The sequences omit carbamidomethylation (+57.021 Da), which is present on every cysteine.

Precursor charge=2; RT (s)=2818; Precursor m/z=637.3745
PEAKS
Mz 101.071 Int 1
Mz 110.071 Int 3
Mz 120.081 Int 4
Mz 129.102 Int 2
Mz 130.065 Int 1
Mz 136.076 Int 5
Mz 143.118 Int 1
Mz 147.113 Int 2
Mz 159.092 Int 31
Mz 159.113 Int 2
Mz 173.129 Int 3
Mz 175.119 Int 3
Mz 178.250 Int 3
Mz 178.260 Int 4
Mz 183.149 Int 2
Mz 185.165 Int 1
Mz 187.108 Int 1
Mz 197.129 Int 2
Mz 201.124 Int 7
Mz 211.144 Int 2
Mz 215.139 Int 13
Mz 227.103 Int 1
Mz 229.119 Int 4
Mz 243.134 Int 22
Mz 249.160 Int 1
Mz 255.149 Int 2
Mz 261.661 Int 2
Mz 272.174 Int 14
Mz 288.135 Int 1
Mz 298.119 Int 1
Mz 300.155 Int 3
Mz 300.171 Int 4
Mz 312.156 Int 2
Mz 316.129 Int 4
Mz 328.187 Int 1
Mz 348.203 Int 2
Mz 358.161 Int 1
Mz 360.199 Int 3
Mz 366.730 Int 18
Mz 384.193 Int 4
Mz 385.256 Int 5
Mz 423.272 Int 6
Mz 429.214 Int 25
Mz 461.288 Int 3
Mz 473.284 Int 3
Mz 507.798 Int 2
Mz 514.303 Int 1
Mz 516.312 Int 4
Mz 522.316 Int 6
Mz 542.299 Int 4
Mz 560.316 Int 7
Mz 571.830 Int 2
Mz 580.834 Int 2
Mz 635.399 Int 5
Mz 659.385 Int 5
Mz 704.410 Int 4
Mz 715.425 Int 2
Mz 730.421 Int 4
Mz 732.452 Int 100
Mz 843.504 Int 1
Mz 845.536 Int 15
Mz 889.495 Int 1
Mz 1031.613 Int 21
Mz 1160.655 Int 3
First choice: IEWLPLHLPR (99%)
Molecular formula: C62H96N16O13
Intensity explained: 79%
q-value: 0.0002
Organism: Homo sapiens
Cleavage: one end was not made by the enzyme
Assignments: 110.071 = imm. H, 159.092 = imm. W, 175.119 = y1, 183.149 = int. LP-CO, 211.144 = int. LP, 215.139 = a2, 243.134 = b2, 255.149 = y2-NH3, 272.174 = y2, 288.135 = int. EW-CO, 298.119 = int. EW-H2O, 300.171 = int. WL, 316.129 = int. EW, 348.203 = int. PLH, 366.730 = y6++, 385.256 = y3, 423.272 = y7++, 429.214 = b3, 461.288 = int. LPLH, 507.798 = y8-NH3++, 514.303 = a4, 516.312 = y8++, 522.316 = y4, 542.299 = b4, 571.830 = y9-H2O++, 580.834 = y9++, 635.399 = y5, 715.425 = y6-NH3, 732.452 = y6, 845.536 = y7, 889.495 = b7, 1031.613 = y8, 1160.655 = y9

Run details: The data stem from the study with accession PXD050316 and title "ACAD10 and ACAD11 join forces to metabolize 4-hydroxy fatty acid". Sampled organism(s): Homo sapiens. HA/SBP-tagged ACAD10 affinity-purified from HepG2 lysate with anti-HA or streptavidin beads; S-Trap digestion with trypsin/LysC; nano-LC reversed-phase C18 gradient; Orbitrap Fusion Lumos DDA with HCD, Orbitrap MS1/MS2; Proteome Discoverer Sequest search. The sample: material: cell lysate affinity pull-down; extract: anti-HA pull-down. The protease here was trypsin. Recorded with HCD fragmentation (instrument: Orbitrap Fusion Lumos).